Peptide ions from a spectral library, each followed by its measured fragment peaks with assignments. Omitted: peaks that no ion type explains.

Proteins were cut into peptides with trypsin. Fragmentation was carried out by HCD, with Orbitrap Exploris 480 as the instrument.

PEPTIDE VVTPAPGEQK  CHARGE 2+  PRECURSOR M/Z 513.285
129.102 3 y_1-H2O
141.103 4 internal PA-CO
147.113 3 y_1
169.098 6 internal PA
171.114 4 internal TP-CO
171.150 62 a_2
199.108 7 internal TP
199.144 68 b_2
201.124 6 internal VT
252.136 2 internal TPA-H2O
257.163 3 y_2-H2O
258.147 3 y_2-NH3
270.146 5 internal TPA
275.172 7 y_2
279.648 5 y_5++
284.123 2 internal PGE
300.192 18 b_3
315.167 5 y_6++
363.693 45 y_7++
405.212 13 y_8-H2O++
412.181 6 internal PGEQ
414.217 47 y_8++
454.747 9 y_9-H2O++
504.279 11 precursor-H2O++
540.279 3 y_5-H2O
558.289 100 y_5
580.277 3 internal PAPGEQ
629.325 23 y_6
726.379 93 y_7
809.422 4 y_8-H2O
827.427 65 y_8
926.499 5 y_9
Certainty: 0.99

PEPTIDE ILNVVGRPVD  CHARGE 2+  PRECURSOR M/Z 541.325
199.182 50 a_2
227.176 31 b_2
327.205 5 internal LNV
330.168 7 y_3
341.220 31 b_3
543.292 54 y_5
642.360 90 y_6
741.432 34 y_7
838.450 10 y_8-NH3
855.473 100 y_8
951.523 6 y_9-NH3
Certainty: 0.99

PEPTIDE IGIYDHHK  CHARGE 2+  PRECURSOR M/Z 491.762
110.072 12 immonium H
129.103 9 y_1-H2O
130.087 5 y_1-NH3
136.077 10 immonium Y
143.119 27 a_2
147.114 10 y_1
171.114 28 b_2
266.163 11 y_2-H2O
275.127 12 internal HH
284.171 26 y_2
341.162 7 y_5-H2O++
350.166 8 y_5++
397.704 7 y_6-H2O++
403.221 5 y_3-H2O
406.708 14 y_6++
416.161 7 internal YDH
421.233 33 y_3
426.214 17 y_7-H2O++
435.220 34 y_7++
449.205 2 internal GIYD
482.757 9 precursor-H2O++
518.249 5 y_4-H2O
529.245 2 internal IYDH
536.262 21 y_4
553.217 10 internal YDHH
681.314 22 y_5-H2O
699.326 85 y_5
794.402 5 y_6-H2O
812.411 22 y_6
836.414 3 b_7
851.420 20 y_7-H2O
869.431 100 y_7
Certainty: 0.99

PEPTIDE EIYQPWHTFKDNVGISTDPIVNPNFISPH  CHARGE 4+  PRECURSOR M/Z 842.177
110.072 11 immonium H
120.082 10 immonium F
136.077 24 immonium Y
156.079 18 y_1
183.150 21 internal PI-CO
211.146 10 internal PI
212.105 17 internal NP
214.121 17 internal NV
215.141 26 a_2
235.122 9 y_2-H2O
243.135 16 b_2
253.132 29 y_2
292.132 19 internal YQ
340.164 30 y_3
359.174 9 internal PNF
406.211 68 y_7++
424.260 11 internal PIVN
453.248 9 y_4
516.249 13 b_4-H2O
534.259 13 b_4
600.316 16 y_5
714.368 12 y_6
793.400 11 y_7-H2O
811.412 74 y_7
849.406 9 b_14-H2O++
905.958 11 b_15-H2O++
906.447 10 b_15-NH3++
914.959 11 b_15++
925.463 44 y_8
936.429 19 b_7-H2O
1024.520 24 y_9
1057.513 29 b_18-H2O++
1066.515 100 b_18++
1115.036 14 b_19++
1171.579 19 b_20++
Certainty: 0.99